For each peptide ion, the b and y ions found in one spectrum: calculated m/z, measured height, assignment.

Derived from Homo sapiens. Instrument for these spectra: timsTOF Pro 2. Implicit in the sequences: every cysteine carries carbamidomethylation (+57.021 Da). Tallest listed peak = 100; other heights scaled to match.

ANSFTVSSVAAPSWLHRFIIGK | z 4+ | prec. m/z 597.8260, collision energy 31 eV
430.302:5 y(4);
521.235:15 b(5);
585.351:13 y(9)^2;
620.304:22 b(6);
628.867:21 y(10)^2;
677.393:100 y(11)^2;
712.912:27 y(12)^2;
733.472:9 y(6);
748.430:47 y(13)^2;
794.368:11 b(8);
797.964:12 y(14)^2;
841.480:17 y(15)^2;
870.531:19 y(7);
884.996:12 y(16)^2;
893.436:11 b(9);
934.531:16 y(17)^2;
983.615:5 y(8);
985.055:17 y(18)^2;
1353.779:11 y(11)

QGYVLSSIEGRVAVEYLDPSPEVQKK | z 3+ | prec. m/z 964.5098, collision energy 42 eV
349.151:55 b(3);
448.219:55 b(4);
456.761:66 y(8)^2;
561.303:58 b(5);
652.348:28 y(11)^2;
680.865:58 b(13)^2;
728.430:42 y(6);
794.920:84 b(15)^2;
815.462:100 y(7);
876.452:88 b(16)^2;
912.515:16 y(8);
958.018:50 y(17)^2;
977.494:39 b(9);
990.507:93 b(18)^2;
1022.539:85 y(18)^2;
1027.542:34 y(9);
1039.034:19 b(19)^2;
1079.081:88 y(19)^2;
1122.597:51 y(20)^2;
1140.626:41 y(10);
1166.113:32 y(21)^2;
1222.655:44 y(22)^2;
1588.833:60 b(15)

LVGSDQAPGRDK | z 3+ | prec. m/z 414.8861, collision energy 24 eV
443.723:63 y(8)^2;
475.262:60 y(4);
515.749:60 y(10)^2;
565.283:79 y(11)^2;
572.315:100 y(5);
643.352:35 y(6);
886.438:30 y(8);
1030.491:46 y(10)

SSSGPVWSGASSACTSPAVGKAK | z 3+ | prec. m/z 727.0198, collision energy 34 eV
416.178:44 b(5);
509.771:47 y(10)^2;
515.246:50 b(6);
670.425:36 y(7);
757.457:31 y(8);
845.379:100 b(9);
858.504:24 y(9);
930.967:46 y(19)^2;
959.478:59 y(20)^2

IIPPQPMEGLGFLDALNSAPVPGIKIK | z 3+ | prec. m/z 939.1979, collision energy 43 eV
227.175:100 b(2);
260.197:97 y(2);
388.292:71 y(3);
461.808:91 y(9)^2;
562.345:39 y(11)^2;
655.450:61 y(6);
851.571:89 y(8);
922.608:56 y(9);
955.559:12 y(19)^2;
1009.640:69 y(10);
1076.581:44 b(10);
1085.601:55 y(21)^2;
1123.683:35 y(11);
1134.127:33 y(22)^2;
1198.156:74 y(23)^2;
1246.683:62 y(24)^2;
1295.209:88 y(25)^2

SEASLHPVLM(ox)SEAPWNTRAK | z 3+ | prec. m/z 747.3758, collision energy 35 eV
288.119:47 b(3);
436.741:63 y(7)^2;
472.259:81 y(8)^2;
475.299:22 y(4);
488.235:67 b(5);
584.787:65 b(11)^2;
589.342:40 y(5);
625.294:43 b(6);
653.814:23 y(11)^2;
710.356:40 y(12)^2;
733.353:100 b(14)^2;
775.421:35 y(6);
808.417:45 y(14)^2;
821.415:41 b(8);
872.474:51 y(7);
876.946:63 y(15)^2;
934.499:84 b(9);
943.511:36 y(8);
977.004:68 y(17)^2;
1012.523:42 y(18)^2;
1072.553:19 y(9);
1077.044:83 y(19)^2;
1081.535:24 b(10);
1159.585:31 y(10);
1368.646:23 b(13);
1615.826:26 y(14)

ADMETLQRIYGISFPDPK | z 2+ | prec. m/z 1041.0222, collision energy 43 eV
244.166:100 y(2);
456.245:61 y(4);
548.202:53 b(5);
690.346:61 y(6);
860.451:44 y(8);
1391.699:6 b(12);
1420.758:20 y(12);
1625.799:14 b(14)

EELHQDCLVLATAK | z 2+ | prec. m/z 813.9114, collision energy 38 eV
218.150:49 y(2);
319.198:100 y(3);
503.319:62 y(5);
509.235:55 b(4);
637.294:40 b(5);
715.471:38 y(7);
752.321:57 b(6);
875.502:60 y(8);
912.352:51 b(7);
990.529:26 y(9);
1025.436:35 b(8);
1118.587:49 y(10);
1124.504:26 b(9);
1409.673:60 b(12);
1480.710:54 b(13)

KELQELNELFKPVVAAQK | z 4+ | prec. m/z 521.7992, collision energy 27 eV
258.145:53 b(2);
275.171:7 y(2);
314.669:47 b(5)^2;
346.208:23 y(3);
371.229:42 b(3);
417.246:90 y(4);
420.769:47 y(8)^2;
494.303:46 y(9)^2;
499.287:32 b(4);
516.314:25 y(5);
550.845:11 y(10)^2;
615.366:60 y(11)^2;
615.382:52 y(6);
628.330:27 b(5);
672.388:100 y(12)^2;
712.435:54 y(7);
728.930:44 y(13)^2;
741.414:33 b(6);
784.938:36 b(13)^2;
793.451:19 y(14)^2;
840.530:34 y(8);
855.457:17 b(7);
857.480:22 y(15)^2;
978.544:25 y(17)^2;
984.500:10 b(8);
987.599:31 y(9);
1097.584:14 b(9);
1100.683:21 y(10)

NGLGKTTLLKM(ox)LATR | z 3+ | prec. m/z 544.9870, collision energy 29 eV
285.156:11 b(3);
286.164:15 b(6)^2;
342.177:13 b(4);
531.821:3 y(9)^2;
582.344:19 y(10)^2;
607.323:32 y(5);
646.392:54 y(11)^2;
674.903:100 y(12)^2;
759.955:18 y(14)^2